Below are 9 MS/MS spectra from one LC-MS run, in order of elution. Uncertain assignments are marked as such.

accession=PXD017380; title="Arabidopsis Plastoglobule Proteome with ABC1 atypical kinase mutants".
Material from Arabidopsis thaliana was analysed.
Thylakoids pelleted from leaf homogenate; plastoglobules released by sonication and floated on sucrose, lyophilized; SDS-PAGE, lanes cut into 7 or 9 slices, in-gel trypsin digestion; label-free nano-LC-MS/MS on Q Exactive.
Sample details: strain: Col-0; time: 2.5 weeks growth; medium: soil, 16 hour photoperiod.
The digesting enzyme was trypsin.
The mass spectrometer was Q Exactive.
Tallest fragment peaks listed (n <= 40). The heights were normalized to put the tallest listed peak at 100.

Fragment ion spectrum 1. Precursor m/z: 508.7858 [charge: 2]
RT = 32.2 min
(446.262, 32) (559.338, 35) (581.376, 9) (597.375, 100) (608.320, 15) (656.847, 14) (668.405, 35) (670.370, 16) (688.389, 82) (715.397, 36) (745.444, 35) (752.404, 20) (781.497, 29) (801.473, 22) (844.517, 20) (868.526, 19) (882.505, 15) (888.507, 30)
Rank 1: GASLELLEGK
Confidence in the match: 0.99
Chemical formula: C44H77N11O16
Cleavages seen: 4 of 9
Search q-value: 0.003
Peptide ends: one end was not made by the enzyme
Residues the ladder does not order: G1-A2, E5-L6, L7-K10
Peak identities: y4 = 446.262; y6 = 688.389; y7 = 801.473; y8 = 888.507

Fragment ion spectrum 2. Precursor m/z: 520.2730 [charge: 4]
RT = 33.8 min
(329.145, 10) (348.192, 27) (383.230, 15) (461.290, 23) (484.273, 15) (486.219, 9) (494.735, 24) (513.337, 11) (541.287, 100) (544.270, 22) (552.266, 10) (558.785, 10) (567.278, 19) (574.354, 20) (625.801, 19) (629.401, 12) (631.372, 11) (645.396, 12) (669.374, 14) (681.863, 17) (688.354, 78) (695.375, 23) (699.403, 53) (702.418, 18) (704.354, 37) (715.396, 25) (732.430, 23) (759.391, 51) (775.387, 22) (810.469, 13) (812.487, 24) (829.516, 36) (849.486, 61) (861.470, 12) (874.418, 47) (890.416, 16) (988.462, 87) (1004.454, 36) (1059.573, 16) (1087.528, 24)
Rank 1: no peptide assigned

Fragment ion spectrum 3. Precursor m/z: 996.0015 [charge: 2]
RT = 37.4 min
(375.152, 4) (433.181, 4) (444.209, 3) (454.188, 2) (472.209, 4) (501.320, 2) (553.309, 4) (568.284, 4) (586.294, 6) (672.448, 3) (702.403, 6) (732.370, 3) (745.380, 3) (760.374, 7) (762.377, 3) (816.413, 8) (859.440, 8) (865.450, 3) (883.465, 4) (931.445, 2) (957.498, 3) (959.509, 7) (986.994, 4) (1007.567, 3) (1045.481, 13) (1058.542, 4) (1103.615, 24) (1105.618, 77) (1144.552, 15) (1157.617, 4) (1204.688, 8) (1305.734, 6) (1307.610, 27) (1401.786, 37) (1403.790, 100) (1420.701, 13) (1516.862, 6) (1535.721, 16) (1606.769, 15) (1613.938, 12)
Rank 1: LASLADLYVNDAFGTAH(cam)R
Confidence in the match: 0.65
Peak identities: y6 = 745.380; y7 = 816.413; y8 = 931.445; y9 = 1045.481; y10 = 1144.552; y11 = 1307.610; y12 = 1420.701; y13 = 1535.721; y14 = 1606.769; b6-H2O = 553.309; p-H2O++ = 986.994

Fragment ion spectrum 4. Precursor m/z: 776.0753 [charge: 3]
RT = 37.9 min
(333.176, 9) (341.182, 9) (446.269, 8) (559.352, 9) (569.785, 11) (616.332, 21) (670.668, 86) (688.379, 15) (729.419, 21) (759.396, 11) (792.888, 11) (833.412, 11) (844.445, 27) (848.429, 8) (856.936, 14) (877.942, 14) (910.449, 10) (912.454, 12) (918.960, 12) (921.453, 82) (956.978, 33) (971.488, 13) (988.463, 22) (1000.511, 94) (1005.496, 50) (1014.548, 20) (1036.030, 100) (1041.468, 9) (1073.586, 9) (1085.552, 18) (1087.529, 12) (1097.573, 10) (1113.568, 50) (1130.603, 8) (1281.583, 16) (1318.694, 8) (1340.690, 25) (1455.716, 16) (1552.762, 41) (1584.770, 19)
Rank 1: VGVAGVMSH(cam)ISTGGGASLELLEGK
Confidence in the match: 0.70
Peak identities: y3 = 333.176; y4 = 446.269; y5 = 559.352; y6 = 688.379; y11 = 1073.586; y12 = 1130.603; y13++ = 616.332; y14 = 1318.694; y17++ = 856.936; y20++ = 1000.511; y21++ = 1036.030; y22++ = 1085.552; y12-NH3 = 1113.568; y17-NH3++ = 848.429

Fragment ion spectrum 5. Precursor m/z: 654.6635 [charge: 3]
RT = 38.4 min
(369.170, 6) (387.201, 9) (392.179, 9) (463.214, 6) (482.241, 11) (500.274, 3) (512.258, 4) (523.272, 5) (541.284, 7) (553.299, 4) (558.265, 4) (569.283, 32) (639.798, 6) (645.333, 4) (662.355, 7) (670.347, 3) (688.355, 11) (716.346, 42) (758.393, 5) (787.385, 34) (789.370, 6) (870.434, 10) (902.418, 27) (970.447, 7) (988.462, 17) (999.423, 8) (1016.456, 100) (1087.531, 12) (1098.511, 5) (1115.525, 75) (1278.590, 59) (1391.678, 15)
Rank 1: LASLADLYVNDAFGT(fo)AHR
Confidence in the match: 0.85
Chemical formula: C87H132N24O28
Cleavages seen: 10 of 17
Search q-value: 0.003
Residues the ladder does not order: L1-L4, A5-D6, T15-R18
Peak identities: y4 = 512.258; y5 = 569.283; y6 = 716.346; y7 = 787.385; y8 = 902.418; y9 = 1016.456; y10 = 1115.525; y10++ = 558.265; y11 = 1278.590; y11++ = 639.798; y12 = 1391.678; y14++ = 789.370; y9-NH3 = 999.423; b6-H2O = 553.299; int(DLY) = 392.179

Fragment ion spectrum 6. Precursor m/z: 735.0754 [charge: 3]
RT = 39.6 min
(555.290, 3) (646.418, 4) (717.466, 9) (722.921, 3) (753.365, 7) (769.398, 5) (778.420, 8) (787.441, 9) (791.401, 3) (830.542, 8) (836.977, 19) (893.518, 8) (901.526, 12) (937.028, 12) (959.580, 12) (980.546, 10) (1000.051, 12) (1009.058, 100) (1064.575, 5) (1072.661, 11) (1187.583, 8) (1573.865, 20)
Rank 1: SVGSSLVEEDKLELATTLLAK
Confidence in the match: 0.99
Chemical formula: C96H167N23O35
Cleavages seen: 11 of 20
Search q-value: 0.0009
Peptide ends: one end was not made by the enzyme
Residues the ladder does not order: S1-V2, E9-K11, L14-A15, T16-K21
Peak identities: y6 = 646.418; y8 = 830.542; y9 = 959.580; y10 = 1072.661; y13++ = 722.921; y14 = 1573.865; y14++ = 787.441; y15++ = 836.977; y16++ = 893.518; y17++ = 937.028; y18++ = 980.546; y19++ = 1009.058; y14-H2O++ = 778.420; y19-H2O++ = 1000.051

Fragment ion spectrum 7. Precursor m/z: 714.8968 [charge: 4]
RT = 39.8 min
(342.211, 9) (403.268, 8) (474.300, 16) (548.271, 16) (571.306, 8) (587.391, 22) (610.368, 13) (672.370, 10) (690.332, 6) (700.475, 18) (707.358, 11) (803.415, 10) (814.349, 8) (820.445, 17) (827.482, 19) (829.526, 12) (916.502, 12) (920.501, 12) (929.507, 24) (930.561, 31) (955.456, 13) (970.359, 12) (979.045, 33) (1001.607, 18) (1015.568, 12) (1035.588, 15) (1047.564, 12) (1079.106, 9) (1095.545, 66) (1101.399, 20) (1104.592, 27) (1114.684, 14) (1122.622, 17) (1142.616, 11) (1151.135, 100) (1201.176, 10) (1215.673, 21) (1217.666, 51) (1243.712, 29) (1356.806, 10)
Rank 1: AQGLSVGSSLVEEDKLELATELLAK(cam)AK
Confidence in the match: 0.65
Competing matches: AQGLSVGSSLVEEDKLELATELLAKAK(cam), 0.05
The fragments leave the site open.
Peak identities, assuming the first: y3 = 403.268; y4 = 474.300; y5 = 587.391; y6 = 700.475; y7 = 829.526; y8 = 930.561; y9 = 1001.607; y10 = 1114.684; y11 = 1243.712; y12 = 1356.806; y16++ = 929.507; y17++ = 979.045; y18++ = 1035.588; y19++ = 1079.106; y20++ = 1122.622; y21++ = 1151.135; y16-H2O++ = 920.501; y21-NH3++ = 1142.616

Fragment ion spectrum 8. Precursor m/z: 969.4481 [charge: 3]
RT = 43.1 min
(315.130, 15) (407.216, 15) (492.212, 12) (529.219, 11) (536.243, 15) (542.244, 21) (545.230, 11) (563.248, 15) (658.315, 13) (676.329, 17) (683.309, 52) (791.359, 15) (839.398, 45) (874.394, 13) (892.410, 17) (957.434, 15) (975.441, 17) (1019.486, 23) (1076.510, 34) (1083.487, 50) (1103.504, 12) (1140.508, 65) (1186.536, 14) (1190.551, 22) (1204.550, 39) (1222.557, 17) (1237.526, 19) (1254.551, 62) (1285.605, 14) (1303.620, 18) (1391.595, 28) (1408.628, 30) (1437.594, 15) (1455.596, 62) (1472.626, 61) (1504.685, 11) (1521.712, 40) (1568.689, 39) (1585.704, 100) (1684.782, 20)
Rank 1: TFNEALDTTQTVIW(diox)NGPM(ox)GVFEMEK
Confidence in the match: 0.80
Competing matches: TFNEALDTTQTVIW(diox)NGP(ox)MGVFEMEK, 0.05
The fragments leave the site open.
Peak identities, assuming the first: y4 = 536.243; y5 = 683.309; y7 = 839.398; y9 = 1083.487; y9++ = 542.244; y10 = 1140.508; y11 = 1254.551; y12 = 1472.626; y13 = 1585.704; y14 = 1684.782; y16++ = 957.434; b4 = 492.212; b5 = 563.248; b6 = 676.329; b7 = 791.359; b8 = 892.410; b11 = 1222.557; y9-CH4SO = 1019.486; y10-CH4SO = 1076.510; y11-CH4SO = 1190.551; y11-NH3 = 1237.526; y12-CH4SO = 1408.628; y12-NH3 = 1455.596; y13-CH4SO = 1521.712; y13-NH3 = 1568.689; b5-H2O = 545.230; b6-H2O = 658.315; b8-H2O = 874.394; b9-H2O = 975.441; b10-H2O = 1103.504; b11-H2O = 1204.550; b12-H2O = 1303.620; int(NEA) = 315.130

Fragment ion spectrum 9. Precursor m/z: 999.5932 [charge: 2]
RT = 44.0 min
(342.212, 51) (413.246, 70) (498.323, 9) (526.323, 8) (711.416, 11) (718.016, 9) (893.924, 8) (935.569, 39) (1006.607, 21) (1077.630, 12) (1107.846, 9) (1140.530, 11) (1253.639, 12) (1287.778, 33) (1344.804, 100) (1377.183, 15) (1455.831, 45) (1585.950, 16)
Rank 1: S(fo)LLALQGPLAAPVLQHLTK
Confidence in the match: 0.25
Competing matches: (fo)-SLLALQGPLAAPVLQHLTK, 0.15
The fragments leave the site open.
Peak identities, assuming the first: y8 = 935.569; y9 = 1006.607; y10 = 1077.630; y12 = 1287.778; y13 = 1344.804; y15 = 1585.950; b4 = 413.246; b5 = 526.323; b7 = 711.416; y14-NH3 = 1455.831